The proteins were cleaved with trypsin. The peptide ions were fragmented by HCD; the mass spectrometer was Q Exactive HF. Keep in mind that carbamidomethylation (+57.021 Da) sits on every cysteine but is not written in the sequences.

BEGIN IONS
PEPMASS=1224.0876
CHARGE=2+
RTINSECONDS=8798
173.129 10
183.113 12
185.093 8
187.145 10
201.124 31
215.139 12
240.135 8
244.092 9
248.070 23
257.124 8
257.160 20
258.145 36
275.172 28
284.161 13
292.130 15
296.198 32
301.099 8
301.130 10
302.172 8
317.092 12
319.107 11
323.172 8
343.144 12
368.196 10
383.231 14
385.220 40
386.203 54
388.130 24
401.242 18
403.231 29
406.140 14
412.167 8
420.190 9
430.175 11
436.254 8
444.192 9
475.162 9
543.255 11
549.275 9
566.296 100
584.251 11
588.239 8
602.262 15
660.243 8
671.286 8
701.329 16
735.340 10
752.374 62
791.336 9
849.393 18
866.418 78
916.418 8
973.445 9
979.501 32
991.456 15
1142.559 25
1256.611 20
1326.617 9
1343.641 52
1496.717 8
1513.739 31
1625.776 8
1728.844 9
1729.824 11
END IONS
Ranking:
1. VTISCSASQGISNYLNWYQQK [0.99]
Molecular formula: C107H163N29O35S | Calculated mass: 2446.1587 Da | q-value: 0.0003 | Precursor neutral mass: 2446.161 Da
Annotation:
| m/z | ion |
|---|---|
| 275.172 | y2 |
| 403.231 | y3 |
| 566.296 | y4 |
| 752.374 | y5 |
| 866.418 | y6 |
| 979.501 | y7 |
| 1142.559 | y8 |
| 1256.611 | y9 |
| 1343.641 | y10 |
| 1513.739 | y12 |
| 1728.844 | y14 |
| 201.124 | b2 |
| 401.242 | b4 |
| 991.456 | b10 |
| 257.160 | y2-18 |
| 258.145 | y2-17 |
| 385.220 | y3-18 |
| 386.203 | y3-17 |
| 735.340 | y5-17 |
| 849.393 | y6-17 |
| 1326.617 | y10-17 |
| 1496.717 | y12-17 |
| 183.113 | b2-18 |
| 296.198 | b3-18 |
| 383.231 | b4-18 |
| 543.255 | b5-18 |
| 701.329 | b7-18 |
| 916.418 | b9-18 |
| 973.445 | b10-18 |
| 173.129 | a2 |
| 187.145 | internal TI-28 |
| 215.139 | internal TI |
| 248.070 | internal SC |
| 257.124 | internal QQ |
| 284.161 | internal TIS-18 |
| 292.130 | internal YQ |
| 301.099 | internal CSA-18 |
| 301.130 | internal NW |
| 302.172 | internal TIS |
| 319.107 | internal CSA |
| 406.140 | internal SCSA |
| 420.190 | internal YQQ |